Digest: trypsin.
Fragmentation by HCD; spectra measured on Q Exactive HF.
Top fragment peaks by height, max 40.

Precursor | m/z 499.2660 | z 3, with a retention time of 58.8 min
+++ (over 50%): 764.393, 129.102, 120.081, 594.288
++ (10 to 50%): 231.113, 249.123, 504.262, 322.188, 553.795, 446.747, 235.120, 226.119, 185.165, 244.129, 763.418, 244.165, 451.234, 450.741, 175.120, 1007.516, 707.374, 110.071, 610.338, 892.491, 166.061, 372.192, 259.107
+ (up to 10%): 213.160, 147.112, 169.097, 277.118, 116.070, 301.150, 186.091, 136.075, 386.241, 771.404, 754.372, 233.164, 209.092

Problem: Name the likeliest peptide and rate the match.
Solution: EFLVDKGIE[+14.0157]EFR
Estimated probability: 0.90

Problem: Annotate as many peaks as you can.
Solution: imm(F) (120.08) | y1 (175.12) | internal LV-CO (185.17) | internal LV (213.16) | y3²⁺ (226.12) | internal DK (244.13) | a2 (249.12) | b2-H2O (259.11) | b2 (277.12) | internal DKG (301.15) | y2 (322.19) | b3-H2O (372.19) | y7²⁺ (446.75) | y3 (451.23) | y8²⁺ (504.26) | y9²⁺ (553.80) | y4 (594.29) | y10²⁺ (610.34) | y5 (707.37) | y6 (764.39) | b7-H2O (771.40) | y7 (892.49) | y8 (1007.52)